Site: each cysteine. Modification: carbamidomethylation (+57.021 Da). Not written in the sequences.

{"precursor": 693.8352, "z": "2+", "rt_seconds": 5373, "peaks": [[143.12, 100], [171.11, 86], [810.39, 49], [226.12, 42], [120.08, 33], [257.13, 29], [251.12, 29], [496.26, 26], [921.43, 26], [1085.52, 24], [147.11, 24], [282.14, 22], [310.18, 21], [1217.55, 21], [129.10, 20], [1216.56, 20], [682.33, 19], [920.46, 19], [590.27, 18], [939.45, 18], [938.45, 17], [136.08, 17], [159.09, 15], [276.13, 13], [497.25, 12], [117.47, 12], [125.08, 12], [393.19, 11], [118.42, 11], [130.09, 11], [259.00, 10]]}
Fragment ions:
147.11,y1
310.18,y2
496.26,y3
682.33,y4
810.39,y6
938.45,y7
1085.52,y8
1216.56,y9
171.11,b2
129.10,y1-H2O
130.09,y1-NH3
921.43,y7-NH3
143.12,a2
276.13,internal-FQ
120.08,imm(F)
136.08,imm(Y)
159.09,imm(W)
939.45,y7 M+1
What it could be:
- AVMFQGAWWYK	0.99
Chemical formula: C69H91N15O14S; Monoisotopic mass: 1385.6591 Da; Intensity explained: 68%; Cleavages seen: 8 of 10; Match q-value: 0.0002; Protein's organism: Homo sapiens; Precursor neutral mass: 1385.656 Da; Termini: one end was not made by the enzyme

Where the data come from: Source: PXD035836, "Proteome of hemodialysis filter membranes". Organism(s): Homo sapiens. Sample conditions: material: hemodialysis membrane eluate; clinical group: end stage renal disease; treatment: hemodialysis; extract: chaotropic buffer elution; time: day 9; method: Orbitrap Exploris 480 with FAIMS. Proteolytic enzyme: trypsin. Which fragmentation method? HCD.